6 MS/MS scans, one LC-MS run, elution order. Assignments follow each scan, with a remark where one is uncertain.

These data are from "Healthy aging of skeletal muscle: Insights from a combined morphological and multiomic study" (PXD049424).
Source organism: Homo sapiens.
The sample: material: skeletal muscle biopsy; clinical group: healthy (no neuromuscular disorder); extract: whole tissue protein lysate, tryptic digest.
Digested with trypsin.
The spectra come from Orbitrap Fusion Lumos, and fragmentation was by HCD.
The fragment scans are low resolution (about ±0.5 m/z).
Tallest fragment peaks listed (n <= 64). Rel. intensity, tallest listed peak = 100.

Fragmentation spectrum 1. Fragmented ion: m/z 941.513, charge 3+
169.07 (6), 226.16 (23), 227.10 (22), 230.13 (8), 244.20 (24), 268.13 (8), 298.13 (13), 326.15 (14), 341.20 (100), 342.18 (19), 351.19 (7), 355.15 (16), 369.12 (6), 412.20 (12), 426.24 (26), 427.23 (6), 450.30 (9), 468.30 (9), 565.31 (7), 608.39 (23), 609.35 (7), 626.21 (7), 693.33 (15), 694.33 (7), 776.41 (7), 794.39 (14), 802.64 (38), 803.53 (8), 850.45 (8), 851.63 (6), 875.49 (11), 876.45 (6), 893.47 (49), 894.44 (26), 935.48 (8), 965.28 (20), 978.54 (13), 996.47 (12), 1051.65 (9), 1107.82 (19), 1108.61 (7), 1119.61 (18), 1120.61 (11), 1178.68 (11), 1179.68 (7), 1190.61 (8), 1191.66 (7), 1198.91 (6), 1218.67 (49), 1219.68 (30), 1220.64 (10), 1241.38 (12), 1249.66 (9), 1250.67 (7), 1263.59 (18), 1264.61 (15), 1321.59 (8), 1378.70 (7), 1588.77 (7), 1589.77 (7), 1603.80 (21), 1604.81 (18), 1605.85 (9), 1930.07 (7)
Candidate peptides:
- KPEAPAVTVPEVPQ[+0.9840]EAAEKEIPVAPPK (prob. 55%)
- KPEAPAVTVPEVPQEAAEKEIPVAPPK at M+1 (prob. 30%)
Matched peaks (top candidate):
ion	m/z
b(2)+	226.16
y(2)+	244.20
b(6)++	298.13
y(3)+	341.20
b(3)+	355.15
y(4)+	412.20
b(4)+	426.24
b(4)+ iso1	427.23
y(6)+	608.39
y(6)+ iso1	609.35
b(7)+	693.33
b(7)+ iso1	694.33
b(8)-H2O+	776.41
b(8)+	794.39
y(15)++	802.64
y(8)+	850.45
b(9)-H2O+	875.49
b(9)+	893.47
b(9)+ iso1	894.44
prec-H2O+++	935.48
y(18)++	965.28
y(9)+	978.54
b(20)++	1051.65
y(10)+ or b(21)++	1107.82
b(11)+	1119.61
b(11)+ iso1	1120.61
y(11)+	1178.68
y(11)+ iso1	1179.68
b(12)+	1218.67
b(12)+ iso1	1219.68
y(12)+	1249.66
y(12)+ iso1	1250.67
y(13)+	1378.70
y(18)+	1930.07

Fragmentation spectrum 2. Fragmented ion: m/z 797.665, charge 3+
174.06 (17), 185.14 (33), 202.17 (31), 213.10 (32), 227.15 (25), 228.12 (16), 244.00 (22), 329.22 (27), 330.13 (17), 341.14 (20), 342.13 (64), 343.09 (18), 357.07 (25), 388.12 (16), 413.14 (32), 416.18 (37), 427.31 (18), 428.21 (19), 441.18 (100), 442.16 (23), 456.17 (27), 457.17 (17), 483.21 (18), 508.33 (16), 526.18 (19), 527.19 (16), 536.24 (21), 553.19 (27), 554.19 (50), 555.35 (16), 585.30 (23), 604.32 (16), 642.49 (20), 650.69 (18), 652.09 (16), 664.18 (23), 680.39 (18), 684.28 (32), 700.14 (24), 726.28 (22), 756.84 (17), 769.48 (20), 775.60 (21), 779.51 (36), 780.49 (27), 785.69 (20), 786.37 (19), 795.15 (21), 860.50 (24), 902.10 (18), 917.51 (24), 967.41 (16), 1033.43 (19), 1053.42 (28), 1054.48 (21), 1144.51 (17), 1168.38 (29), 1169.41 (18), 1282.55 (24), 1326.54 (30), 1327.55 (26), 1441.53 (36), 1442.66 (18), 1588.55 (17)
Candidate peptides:
- NSADGLNMFDGTDSCYFHSGPR (prob. 99%)
Matched peaks:
ion	m/z
a(2)+	174.06
b(2)+	202.17
y(3)+	329.22
b(4)+	388.12
y(4)+	416.18
y(5)-NH3+	536.24
y(5)+	553.19
y(12)++	664.18
y(6)+	700.14
y(14)++	795.15
y(15)++	860.50
y(16)++	917.51
y(9)+	1053.42
y(9)+ iso1	1054.48
y(10)+	1168.38
y(10)+ iso1	1169.41
y(12)+	1326.54
y(12)+ iso1	1327.55
y(13)+	1441.53
y(13)+ iso1	1442.66
y(14)+	1588.55

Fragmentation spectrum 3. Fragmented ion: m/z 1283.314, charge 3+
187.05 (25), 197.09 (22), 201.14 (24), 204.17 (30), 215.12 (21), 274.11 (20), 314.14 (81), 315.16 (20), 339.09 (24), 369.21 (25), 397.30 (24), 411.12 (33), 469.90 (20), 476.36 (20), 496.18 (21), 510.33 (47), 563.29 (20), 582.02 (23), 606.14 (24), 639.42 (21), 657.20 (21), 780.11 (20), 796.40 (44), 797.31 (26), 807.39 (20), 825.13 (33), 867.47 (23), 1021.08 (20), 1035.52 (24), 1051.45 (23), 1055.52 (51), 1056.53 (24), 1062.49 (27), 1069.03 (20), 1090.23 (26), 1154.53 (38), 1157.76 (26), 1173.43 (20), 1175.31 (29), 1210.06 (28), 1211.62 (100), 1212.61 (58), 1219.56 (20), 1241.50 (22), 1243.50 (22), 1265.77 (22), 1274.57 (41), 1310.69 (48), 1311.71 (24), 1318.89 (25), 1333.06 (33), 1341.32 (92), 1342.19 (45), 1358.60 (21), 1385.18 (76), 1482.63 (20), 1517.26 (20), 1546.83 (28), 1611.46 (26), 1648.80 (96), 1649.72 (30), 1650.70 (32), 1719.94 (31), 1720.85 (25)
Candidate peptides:
- VDVLTVEC[+57.0215]YSPATGQWSYAAPLQVGVSTAGVSALHGR at M+1 (prob. 80%)
- VDVLTVEC[+57.0215]YSPATGQ[+0.9840]WSYAAPLQVGVSTAGVSALHGR (prob. 10%)
Matched peaks (top candidate):
ion	m/z
a(2)+	187.05
b(2)-H2O+	197.09
b(2)+	215.12
b(3)+	314.14
y(3)+	369.21
b(5)-H2O+	510.33
y(8)+	796.40
y(8)+ iso1	797.31
y(17)++	825.13
y(9)+	867.47
y(21)++	1021.08
a(9)+	1051.45
y(11)+	1055.52
y(11)+ iso1	1056.53
y(12)+	1154.53
y(13)+	1211.62
y(13)+ iso1	1212.61
y(14)+	1310.69
y(14)+ iso1	1311.71
b(24)++	1318.89
y(27)++	1341.32
y(28)++	1385.18
b(29)-H2O++	1517.26
y(17)+	1648.80
y(17)+ iso1	1649.72
y(18)+	1719.94
y(18)+ iso1	1720.85

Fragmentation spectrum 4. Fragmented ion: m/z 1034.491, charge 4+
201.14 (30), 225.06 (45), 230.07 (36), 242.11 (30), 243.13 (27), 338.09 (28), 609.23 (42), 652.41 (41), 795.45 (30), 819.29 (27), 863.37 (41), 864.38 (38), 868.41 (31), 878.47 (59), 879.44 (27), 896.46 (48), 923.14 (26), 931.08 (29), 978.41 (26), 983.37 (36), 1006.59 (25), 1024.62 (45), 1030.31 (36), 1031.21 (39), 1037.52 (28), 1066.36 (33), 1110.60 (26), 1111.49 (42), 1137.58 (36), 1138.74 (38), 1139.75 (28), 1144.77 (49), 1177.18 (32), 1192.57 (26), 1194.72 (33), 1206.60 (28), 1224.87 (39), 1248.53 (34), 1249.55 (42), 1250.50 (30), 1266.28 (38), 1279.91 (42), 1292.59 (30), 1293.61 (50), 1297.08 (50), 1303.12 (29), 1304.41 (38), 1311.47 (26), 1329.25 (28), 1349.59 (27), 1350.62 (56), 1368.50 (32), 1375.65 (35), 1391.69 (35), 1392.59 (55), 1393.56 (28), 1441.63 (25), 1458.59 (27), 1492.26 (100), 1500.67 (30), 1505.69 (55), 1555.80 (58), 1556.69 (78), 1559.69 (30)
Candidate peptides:
- HSISLAWTKPMYDGGTDIVGYVLEMQEKDTDQWYR at M+2 (prob. 60%)
- HSISLAWTKPMYDGGTDIVGYVLEMQ[+0.9840]EKDTDQWYR at M+1 (prob. 35%)
Matched peaks (top candidate):
ion	m/z
b(2)+	225.06
y(2)+ or b(3)+	338.09
b(6)+	609.23
y(4)+	652.41
b(7)+	795.45
y(6)+	868.41
b(8)-H2O+	878.47
b(8)-H2O+ iso1	879.44
b(8)+	896.46
b(17)++	931.08
b(18)-H2O++	978.41
y(7)+	983.37
b(9)-H2O+	1006.59
b(9)+	1024.62
y(8)+	1111.49
y(19)++	1194.72
y(32)+++ or b(33)+++	1266.28
y(10)+	1368.50
y(24)++	1441.63
a(14)+	1559.69

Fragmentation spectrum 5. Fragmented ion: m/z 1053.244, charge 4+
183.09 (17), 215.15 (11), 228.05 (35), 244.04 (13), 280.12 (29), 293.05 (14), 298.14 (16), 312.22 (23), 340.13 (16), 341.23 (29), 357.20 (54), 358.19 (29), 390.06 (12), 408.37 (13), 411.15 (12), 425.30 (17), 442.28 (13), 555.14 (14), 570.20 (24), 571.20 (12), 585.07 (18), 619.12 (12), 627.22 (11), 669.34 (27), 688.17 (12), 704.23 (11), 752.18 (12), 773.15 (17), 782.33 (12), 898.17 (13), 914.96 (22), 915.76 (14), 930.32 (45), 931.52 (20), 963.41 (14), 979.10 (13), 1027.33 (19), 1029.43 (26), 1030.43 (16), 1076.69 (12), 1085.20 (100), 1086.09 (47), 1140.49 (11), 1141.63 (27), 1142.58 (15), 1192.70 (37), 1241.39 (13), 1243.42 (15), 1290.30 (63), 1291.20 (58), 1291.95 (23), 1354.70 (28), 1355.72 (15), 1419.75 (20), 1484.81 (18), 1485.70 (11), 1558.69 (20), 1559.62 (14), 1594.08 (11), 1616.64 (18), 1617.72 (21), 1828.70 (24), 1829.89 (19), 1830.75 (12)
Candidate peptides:
- LNEIDFYEAFMEEPVTIPDKPN[+0.9840]SEEEIVNFVEEHR (prob. 80%)
- LNEIDFYEAFMEEPVTIPDKPNSEEEIVN[+0.9840]FVEEHR (prob. 5%)
- something else (prob. 15%)
Matched peaks (top candidate):
ion	m/z
b(2)+	228.05
y(2)+	312.22
b(3)-NH3+	340.13
b(3)+	357.20
a(4)+	442.28
y(4)+	570.20
b(5)+	585.07
y(5)+	669.34
a(6)+	704.23
y(7)+	930.32
y(16)++	979.10
y(8)+	1029.43
y(8)+ iso1	1030.43
y(18)++	1085.20
y(19)++	1141.63
y(22)++	1290.30
y(23)++	1354.70
y(25)++	1484.81
y(26)++	1558.69
y(27)++	1594.08
y(13)+	1616.64
y(13)+ iso1	1617.72
y(15)+	1828.70
y(15)+ iso1	1829.89

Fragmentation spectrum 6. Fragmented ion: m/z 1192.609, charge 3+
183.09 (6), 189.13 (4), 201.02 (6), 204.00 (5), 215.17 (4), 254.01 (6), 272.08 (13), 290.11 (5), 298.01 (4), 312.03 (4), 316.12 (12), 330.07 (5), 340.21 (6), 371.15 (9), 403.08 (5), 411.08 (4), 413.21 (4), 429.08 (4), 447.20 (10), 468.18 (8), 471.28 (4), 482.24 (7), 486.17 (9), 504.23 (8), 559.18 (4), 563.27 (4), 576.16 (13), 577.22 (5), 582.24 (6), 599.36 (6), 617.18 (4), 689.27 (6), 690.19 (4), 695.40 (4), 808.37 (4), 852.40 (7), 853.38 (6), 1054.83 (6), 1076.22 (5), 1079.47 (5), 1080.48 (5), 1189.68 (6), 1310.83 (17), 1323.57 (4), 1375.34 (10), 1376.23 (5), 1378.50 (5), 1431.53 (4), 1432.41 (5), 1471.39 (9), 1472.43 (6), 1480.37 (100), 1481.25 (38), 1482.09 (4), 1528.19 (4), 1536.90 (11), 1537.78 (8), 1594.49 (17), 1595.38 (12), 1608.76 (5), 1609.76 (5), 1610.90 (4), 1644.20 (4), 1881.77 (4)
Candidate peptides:
- TSTVDLPIEN[+0.9840]QLLWQIDREMLNLYIENEGK (prob. 45%)
- TSTVDLPIENQ[+0.9840]LLWQIDREMLNLYIENEGK (prob. 25%)
- TSTVDLPIENQLLWQ[+0.9840]IDREMLNLYIENEGK (prob. 20%)
- TSTVDLPIENQLLWQIDREMLN[+0.9840]LYIENEGK (prob. 10%)
Matched peaks (top candidate):
ion	m/z
b(2)+	189.13
y(2)+	204.00
b(3)-H2O+	272.08
b(3)+	290.11
y(3)-NH3+	316.12
b(4)-H2O+	371.15
y(4)+	447.20
b(5)-H2O+	486.17
b(5)+	504.23
y(5)-NH3+	559.18
y(5)+	576.16
y(5)+ iso1	577.22
b(6)-H2O+	599.36
b(6)+	617.18
y(6)+	689.27
y(6)+ iso1	690.19
y(7)+	852.40
y(17)++	1076.22
y(9)+	1079.47
y(21)++	1310.83
y(11)+	1323.57
y(22)++	1375.34
y(24)-H2O++	1471.39
y(24)++	1480.37
y(25)++	1536.90
y(26)++	1594.49
y(13)+	1608.76
y(13)+ iso1	1609.76